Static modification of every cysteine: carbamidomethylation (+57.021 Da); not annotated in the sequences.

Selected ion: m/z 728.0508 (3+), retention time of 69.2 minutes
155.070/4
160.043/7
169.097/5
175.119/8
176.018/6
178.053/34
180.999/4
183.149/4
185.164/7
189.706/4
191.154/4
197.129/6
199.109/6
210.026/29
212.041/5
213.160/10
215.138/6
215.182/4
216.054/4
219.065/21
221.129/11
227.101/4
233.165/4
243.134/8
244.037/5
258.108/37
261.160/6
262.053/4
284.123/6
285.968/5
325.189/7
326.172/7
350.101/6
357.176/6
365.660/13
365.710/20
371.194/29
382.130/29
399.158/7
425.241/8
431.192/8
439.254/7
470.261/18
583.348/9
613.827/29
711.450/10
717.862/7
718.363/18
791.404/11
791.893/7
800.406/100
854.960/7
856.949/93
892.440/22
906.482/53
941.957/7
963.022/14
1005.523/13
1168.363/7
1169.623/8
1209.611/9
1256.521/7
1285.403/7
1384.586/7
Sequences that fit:
1. GAELVLFPEGFIGGYPRGFR (confidence 90%)
Mods: none | Explained intensity: 63% | Bond coverage: 7 of 19 | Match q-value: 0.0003 | Measured neutral mass: 2181.131 Da | Residues the ladder does not order: G1-E3, F7-E9, F11-F19
Fragment matches: y1 (175.12), y10 (1169.62), y11(2+) (613.83), y14(2+) (800.41), y15(2+) (856.95), y16(2+) (906.48), y17(2+) (963.02), b3 (258.11), b4 (371.19), b5 (470.26), b6 (583.35), y8-NH3 (892.44), y9-NH3 (1005.52), y11-NH3 (1209.61), y13-H2O(2+) (717.86), y13-NH3(2+) (718.36), y14-H2O(2+) (791.40), y14-NH3(2+) (791.89), int LV-CO (185.16), int PE-CO (199.11), int LV (213.16), int EL-CO (215.14), int PE (227.10), int LF-CO (233.17), int EL (243.13), int LF (261.16), int PEG (284.12), int FPEG (431.19)

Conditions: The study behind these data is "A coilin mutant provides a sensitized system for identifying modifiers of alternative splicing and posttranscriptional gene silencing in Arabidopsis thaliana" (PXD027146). Organism(s): Arabidopsis thaliana. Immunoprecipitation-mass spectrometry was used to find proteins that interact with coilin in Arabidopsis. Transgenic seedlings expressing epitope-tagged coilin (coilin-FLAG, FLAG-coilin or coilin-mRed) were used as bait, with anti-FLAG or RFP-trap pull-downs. The digesting enzyme was trypsin. The spectra come from Q Exactive, and fragmentation was by HCD.